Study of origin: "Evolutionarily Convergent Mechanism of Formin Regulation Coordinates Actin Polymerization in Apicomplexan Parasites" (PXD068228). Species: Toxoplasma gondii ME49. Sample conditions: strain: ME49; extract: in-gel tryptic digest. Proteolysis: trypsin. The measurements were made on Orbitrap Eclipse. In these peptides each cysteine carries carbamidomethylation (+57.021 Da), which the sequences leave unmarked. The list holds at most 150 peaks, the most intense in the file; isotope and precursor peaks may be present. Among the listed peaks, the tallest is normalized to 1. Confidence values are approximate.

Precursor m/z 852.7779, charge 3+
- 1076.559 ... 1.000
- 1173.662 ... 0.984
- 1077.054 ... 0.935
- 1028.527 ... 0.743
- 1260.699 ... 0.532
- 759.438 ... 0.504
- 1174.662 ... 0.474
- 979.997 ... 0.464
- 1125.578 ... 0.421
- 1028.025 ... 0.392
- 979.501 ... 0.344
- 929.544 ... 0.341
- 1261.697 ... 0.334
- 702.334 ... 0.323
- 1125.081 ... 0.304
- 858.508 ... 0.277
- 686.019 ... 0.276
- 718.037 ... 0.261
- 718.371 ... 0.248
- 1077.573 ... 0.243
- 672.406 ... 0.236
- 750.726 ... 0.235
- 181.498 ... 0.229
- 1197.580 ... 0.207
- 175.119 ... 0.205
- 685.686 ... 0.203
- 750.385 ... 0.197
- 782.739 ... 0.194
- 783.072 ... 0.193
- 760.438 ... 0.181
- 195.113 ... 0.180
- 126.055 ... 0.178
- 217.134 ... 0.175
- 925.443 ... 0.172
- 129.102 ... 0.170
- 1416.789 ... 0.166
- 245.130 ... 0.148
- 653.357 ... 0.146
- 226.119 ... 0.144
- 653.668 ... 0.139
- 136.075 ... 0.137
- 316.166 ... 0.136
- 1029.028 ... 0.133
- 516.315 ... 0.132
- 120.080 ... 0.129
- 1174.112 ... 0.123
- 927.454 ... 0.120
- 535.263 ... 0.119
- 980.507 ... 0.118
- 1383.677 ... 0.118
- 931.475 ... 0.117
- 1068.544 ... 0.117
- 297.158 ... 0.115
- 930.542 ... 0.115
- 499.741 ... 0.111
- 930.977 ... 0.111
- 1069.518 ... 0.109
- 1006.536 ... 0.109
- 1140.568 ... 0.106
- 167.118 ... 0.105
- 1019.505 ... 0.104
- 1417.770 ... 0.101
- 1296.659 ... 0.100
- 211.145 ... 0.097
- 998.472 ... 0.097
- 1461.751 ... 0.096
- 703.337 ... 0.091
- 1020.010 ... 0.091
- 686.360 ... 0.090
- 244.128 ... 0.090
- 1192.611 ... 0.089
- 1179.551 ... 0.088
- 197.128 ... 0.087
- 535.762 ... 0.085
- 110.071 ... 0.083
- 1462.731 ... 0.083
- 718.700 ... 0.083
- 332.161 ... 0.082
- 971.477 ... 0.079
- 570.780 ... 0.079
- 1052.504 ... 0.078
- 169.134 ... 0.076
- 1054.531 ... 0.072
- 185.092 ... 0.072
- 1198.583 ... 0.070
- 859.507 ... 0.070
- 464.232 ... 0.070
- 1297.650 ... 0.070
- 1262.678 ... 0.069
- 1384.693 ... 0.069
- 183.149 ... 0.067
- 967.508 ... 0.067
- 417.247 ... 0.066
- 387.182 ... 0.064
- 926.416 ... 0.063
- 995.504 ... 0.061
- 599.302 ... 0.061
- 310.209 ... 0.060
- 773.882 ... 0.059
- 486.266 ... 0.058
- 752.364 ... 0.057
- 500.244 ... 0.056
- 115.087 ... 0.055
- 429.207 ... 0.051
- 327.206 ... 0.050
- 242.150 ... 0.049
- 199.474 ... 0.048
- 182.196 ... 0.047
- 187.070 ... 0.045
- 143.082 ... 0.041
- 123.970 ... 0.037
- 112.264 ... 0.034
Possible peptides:
1) KEEVSEPQAAAGVSPFAVSGVVLER (prob. 0.90)
Modifications: none | Theoretical neutral mass: 2555.3231 Da | Error: -4.4 ppm | Intensity explained: 41% | Backbone bonds with an ion: 16 of 24 | Species: Toxoplasma gondii | Measured neutral mass: 2555.312 Da | Order taken from the database: K1-E6, P7-Q8, P15-F16, L23-E24
Fragment annotation:
1173.662,y11
1260.699,y12
759.438,y7
1174.662,y11 13C
929.544,y9
1261.697,y12 13C
702.334,b6
858.508,y8
672.406,y6
1197.580,b12
175.119,y1
760.438,y7 13C
217.134,internal-PF-28
1416.789,y14
245.130,internal-PF
226.119,internal-PQ
316.166,internal-PFA
516.315,y4
120.080,Imm-F
927.454,b8
535.263,b10^2
1383.677,b14
297.158,internal-PQA
930.542,y9 13C
499.741,b9^2
1069.518,b10
1140.568,b11
1296.659,b13
998.472,b9
703.337,b6 13C
244.128,internal-GVS
535.762,b10^2 13C
1462.731,b15-18
332.161,internal-SPF
971.477,b20^2
570.780,b11^2
1052.504,b10-17
185.092,b3-18^2
1198.583,b12 13C
859.507,y8 13C
464.232,b8^2
417.247,y3
500.244,b9^2 13C
115.087,internal-AA-28
143.082,internal-AA